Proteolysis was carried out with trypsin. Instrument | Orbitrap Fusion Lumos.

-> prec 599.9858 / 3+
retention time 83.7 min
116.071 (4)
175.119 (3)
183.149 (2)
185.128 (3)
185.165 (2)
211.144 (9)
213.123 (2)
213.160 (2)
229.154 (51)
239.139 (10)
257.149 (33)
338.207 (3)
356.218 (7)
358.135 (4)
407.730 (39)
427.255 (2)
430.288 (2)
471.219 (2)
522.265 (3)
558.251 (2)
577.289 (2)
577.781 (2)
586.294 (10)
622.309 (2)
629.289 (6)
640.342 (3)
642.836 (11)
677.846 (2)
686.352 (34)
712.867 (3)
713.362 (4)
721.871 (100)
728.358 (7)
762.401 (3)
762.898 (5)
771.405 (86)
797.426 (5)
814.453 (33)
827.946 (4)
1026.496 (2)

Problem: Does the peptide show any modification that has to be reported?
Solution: Yes. On the peptide: acetylation on the N-terminus.

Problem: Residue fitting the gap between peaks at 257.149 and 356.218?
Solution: Gap: 99.069 | Match: valine (V) | Residue mass: 99.068

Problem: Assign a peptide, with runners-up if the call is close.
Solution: [Acetyl]-TLVASIQNDPSAEVRR
Confidence: 85%
Next best: something else (confidence 15%)

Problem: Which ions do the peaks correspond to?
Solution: a1 = 116.071 | y1 = 175.119 | internal-LV-CO = 185.165 | internal-LV = 213.160 | a2 = 229.154 | b2-H2O = 239.139 | b2 = 257.149 | b3-H2O = 338.207 | b3 = 356.218 | internal-QND = 358.135 | y7++ = 407.730 | b4 = 427.255 | y3 = 430.288 | internal-IQND = 471.219 | y9++ = 522.265 | y10-H2O++ = 577.289 | y10-NH3++ = 577.781 | y10++ = 586.294 | internal-PSAEVR = 640.342 | y11++ = 642.836 | y12++ = 686.352 | y13-H2O++ = 712.867 | y13-NH3++ = 713.362 | y13++ = 721.871 | y14-H2O++ = 762.401 | y14-NH3++ = 762.898 | y14++ = 771.405 | y7-NH3 = 797.426 | y7 = 814.453 | y15++ = 827.946 | y9-NH3 = 1026.496

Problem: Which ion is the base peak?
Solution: You are looking at y13++ at m/z 721.871, which corresponds to the last 13 residues (ASIQNDPSAEVRR), charge 2+.

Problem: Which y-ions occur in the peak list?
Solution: y1, y3, y7, y9, y10, y11, y12, y13, y14 and y15.

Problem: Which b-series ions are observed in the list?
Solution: b2, b3 and b4.

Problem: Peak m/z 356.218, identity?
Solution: The identity of the m/z 356.218 peak is b3: the first 3 residues (TLV), charge 1+.